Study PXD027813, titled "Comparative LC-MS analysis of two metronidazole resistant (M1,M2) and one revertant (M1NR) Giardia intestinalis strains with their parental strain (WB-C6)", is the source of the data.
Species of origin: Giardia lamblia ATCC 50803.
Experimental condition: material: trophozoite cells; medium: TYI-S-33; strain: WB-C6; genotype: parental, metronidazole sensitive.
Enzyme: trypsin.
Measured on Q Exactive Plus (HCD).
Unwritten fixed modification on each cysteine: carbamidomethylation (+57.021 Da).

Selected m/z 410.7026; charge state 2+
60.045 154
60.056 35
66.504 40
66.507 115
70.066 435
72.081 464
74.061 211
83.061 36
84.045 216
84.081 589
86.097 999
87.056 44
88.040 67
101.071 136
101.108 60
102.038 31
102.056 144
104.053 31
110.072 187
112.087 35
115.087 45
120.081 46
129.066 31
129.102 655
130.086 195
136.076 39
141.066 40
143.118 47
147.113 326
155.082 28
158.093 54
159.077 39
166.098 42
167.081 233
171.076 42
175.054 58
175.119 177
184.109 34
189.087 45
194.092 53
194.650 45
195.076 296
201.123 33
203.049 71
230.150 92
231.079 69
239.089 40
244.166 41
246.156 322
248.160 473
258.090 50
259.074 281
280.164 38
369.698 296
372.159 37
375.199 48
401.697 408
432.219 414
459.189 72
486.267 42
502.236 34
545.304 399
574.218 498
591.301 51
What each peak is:
E-H2O immonium 84.045
L/I immonium 86.097
a1 101.071
E immonium 102.056
M immonium 104.053
R-NH3 immonium 112.087
y1-NH3 158.093
y1 175.119
y2 246.156
b2-H2O 258.090
b2-NH3 259.074
b3-NH3 372.159
y3 375.199
precursor-H2O++ 401.697
y4 432.219
y5 545.304
Proposed sequence: QM[Oxidation]LGEAR - 99%
Mods: oxidation on M2 | Elemental formula: C32H57N11O12S | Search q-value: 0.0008 | Protein match: Fructose-bisphosphate aldolase (fba, A8B2U2) | Species: Giardia intestinalis | Measured neutral mass: 819.391 Da